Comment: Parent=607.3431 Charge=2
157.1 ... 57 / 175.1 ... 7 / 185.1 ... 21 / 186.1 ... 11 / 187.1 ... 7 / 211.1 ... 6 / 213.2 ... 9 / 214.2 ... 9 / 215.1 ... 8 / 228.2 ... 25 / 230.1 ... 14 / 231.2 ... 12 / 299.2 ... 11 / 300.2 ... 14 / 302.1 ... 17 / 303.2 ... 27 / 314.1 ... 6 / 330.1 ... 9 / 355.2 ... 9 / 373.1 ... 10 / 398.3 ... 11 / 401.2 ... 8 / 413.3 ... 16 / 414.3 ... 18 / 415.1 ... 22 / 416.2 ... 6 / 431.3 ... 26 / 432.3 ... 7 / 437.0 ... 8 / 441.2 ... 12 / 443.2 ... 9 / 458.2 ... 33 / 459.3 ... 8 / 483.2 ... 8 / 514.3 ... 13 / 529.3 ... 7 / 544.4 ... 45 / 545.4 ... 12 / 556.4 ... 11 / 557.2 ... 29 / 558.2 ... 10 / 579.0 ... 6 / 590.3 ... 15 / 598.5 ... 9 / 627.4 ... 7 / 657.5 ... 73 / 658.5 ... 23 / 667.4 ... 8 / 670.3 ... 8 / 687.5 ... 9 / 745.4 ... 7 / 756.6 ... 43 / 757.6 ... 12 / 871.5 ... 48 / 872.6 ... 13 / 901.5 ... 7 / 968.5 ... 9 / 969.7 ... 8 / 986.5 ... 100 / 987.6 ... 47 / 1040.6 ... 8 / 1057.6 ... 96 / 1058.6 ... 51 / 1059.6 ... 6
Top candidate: [Carbamyl]-LADDVLLQGVK
Certainty: 0.75
Lower-ranked matches: other - 0.25
Precursor neutral mass: 1212.672 Da
What each peak is: 986.5 is y9 | 1057.6 is y10 | 657.5 is y6 | 157.1 is b1 | 1058.6 is y10 M+1 | 871.5 is y8 | 987.6 is y9 M+1 | 544.4 is y5 | 756.6 is y7 | 458.2 is b4 | 557.2 is b5 | 303.2 is y3 | 431.3 is y4 | 228.2 is b2 | 658.5 is y6 M+1 | 414.3 is y4-NH3 | 413.3 is y4-H2O | 872.6 is y8 M+1 | 757.6 is y7 M+1 | 545.4 is y5 M+1 | 558.2 is b5 M+1 | 968.5 is b9 | 598.5 is prec-H2O 2+ | 459.3 is b4 M+1 | 1040.6 is y10-NH3 | 670.3 is b6 | 432.3 is y4 M+1 | 211.1 is b2-NH3

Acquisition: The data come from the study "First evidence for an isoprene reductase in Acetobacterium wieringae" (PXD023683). Sample details: organism: enrichment culture (Acetobacterium wieringae and Comamonas sp.); material: cells; medium: H2/bicarbonate minimal medium; treatment: no isoprene; time: 10 days. Protein cleavage by trypsin. Precursors were fragmented using HCD; instrument: Orbitrap Fusion Lumos. Fragment m/z values are accurate only to about 0.5.